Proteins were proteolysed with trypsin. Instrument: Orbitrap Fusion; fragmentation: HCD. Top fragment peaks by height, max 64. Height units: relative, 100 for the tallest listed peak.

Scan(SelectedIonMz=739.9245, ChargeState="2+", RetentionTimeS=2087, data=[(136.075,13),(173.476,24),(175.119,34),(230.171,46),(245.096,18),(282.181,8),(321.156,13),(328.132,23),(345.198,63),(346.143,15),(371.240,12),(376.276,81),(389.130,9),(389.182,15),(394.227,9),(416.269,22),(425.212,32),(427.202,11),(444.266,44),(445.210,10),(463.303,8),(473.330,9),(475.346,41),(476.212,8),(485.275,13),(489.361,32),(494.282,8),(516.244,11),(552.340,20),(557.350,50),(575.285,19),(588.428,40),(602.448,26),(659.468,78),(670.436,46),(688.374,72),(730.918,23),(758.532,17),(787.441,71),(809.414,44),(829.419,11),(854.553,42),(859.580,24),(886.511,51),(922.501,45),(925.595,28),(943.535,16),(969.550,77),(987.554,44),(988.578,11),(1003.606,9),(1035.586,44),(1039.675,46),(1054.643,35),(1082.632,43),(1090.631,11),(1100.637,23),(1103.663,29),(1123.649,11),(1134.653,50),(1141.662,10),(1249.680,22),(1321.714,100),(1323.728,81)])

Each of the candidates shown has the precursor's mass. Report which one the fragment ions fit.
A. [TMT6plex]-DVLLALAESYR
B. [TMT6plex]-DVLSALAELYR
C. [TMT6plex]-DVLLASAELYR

Answer: A
Series b and y, matched ions: 14 for A, 8 for B and 10 for C.

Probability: 99%
Peaks accounted for: 136.08 [imm(Y)], 175.12 [y1+], 230.17 [tag ion], 321.16 [y2-NH3+], 345.20 [b1+], 416.27 [a2+], 425.21 [y3+], 444.27 [b2+], 557.35 [b3+], 670.44 [b4+], 730.92 [parent-H2O++], 809.41 [y7+], 854.55 [b6+], 922.50 [y8+], 925.60 [b7+], 1035.59 [y9+], 1054.64 [b8+], 1123.65 [b9-H2O+], 1134.65 [y10+], 1141.66 [b9+]